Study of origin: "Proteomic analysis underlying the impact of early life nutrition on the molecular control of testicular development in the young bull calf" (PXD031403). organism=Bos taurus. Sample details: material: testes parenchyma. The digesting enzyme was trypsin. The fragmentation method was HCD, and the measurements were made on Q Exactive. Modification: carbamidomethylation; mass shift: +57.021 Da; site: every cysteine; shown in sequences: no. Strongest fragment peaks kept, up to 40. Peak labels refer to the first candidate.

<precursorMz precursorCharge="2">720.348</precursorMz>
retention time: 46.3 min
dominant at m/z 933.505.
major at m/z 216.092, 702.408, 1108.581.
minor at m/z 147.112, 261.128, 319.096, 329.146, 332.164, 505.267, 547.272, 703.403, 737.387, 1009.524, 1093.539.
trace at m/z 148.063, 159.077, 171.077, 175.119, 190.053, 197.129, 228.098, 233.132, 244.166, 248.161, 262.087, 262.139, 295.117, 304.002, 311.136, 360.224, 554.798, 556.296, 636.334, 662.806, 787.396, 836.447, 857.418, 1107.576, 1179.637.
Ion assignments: 147.112 y1+ +K | 360.224 y3+ +NV | 636.334 y5+ +FE | 737.387 y6+ +T | 836.447 y7+ +V | 933.505 y8+ +P | 1093.539 y9+ +C | 547.272 y9++ | 159.077 b2+ +AS | 228.098 b3-H2O+ | 329.146 b4-H2O+
Possible sequences: {"ASSTCPVTFENVK": 0.99}
Modified residues: only the fixed ones
Molecular formula: C61H98N16O22S
Explained intensity: 35%
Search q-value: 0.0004
Species: Bos taurus